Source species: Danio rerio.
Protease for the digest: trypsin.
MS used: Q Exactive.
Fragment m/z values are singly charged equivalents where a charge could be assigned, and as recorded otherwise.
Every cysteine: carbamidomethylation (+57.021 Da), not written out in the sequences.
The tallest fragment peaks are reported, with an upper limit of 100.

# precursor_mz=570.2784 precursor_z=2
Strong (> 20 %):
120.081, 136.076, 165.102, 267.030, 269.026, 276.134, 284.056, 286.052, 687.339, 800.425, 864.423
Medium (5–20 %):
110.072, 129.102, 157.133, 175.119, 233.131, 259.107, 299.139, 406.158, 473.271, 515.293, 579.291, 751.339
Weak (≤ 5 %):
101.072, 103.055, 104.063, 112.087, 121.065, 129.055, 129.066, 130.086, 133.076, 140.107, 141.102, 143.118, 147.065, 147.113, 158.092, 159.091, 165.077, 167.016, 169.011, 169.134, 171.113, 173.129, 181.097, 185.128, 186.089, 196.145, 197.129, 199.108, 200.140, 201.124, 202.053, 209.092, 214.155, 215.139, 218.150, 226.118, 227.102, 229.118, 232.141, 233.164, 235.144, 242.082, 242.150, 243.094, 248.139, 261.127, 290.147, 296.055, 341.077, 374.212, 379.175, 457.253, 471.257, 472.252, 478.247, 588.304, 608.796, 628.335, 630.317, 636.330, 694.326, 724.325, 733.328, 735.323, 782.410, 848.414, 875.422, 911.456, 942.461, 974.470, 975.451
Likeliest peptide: FQIGDTVM(+15.99)GR - 99%
Modified residues: oxidation on M8 | Formula: C48H78N14O16S | Error: -1.6 ppm | Cleavages seen: 7 of 9 | Measured neutral mass: 1138.542 Da | Order not shown by the fragments: F1-Q2, G4-D5
Assignments: y1 = 175.119, y2 = 232.141, y3 = 379.175, y4 = 478.247, y5 = 579.291, y5++ = 290.147, y7 = 751.339, y8 = 864.423, b2 = 276.134, y1-NH3 = 158.092, y5-CH4SO = 515.293, y6-CH4SO = 630.317, y7-CH4SO = 687.339, y7-H2O = 733.328, y8-CH4SO = 800.425, y9-H2O = 974.470, y9-NH3 = 975.451, b2-NH3 = 259.107, a2 = 248.139, Q immonium = 101.072, R-NH3 immonium = 112.087, F immonium = 120.081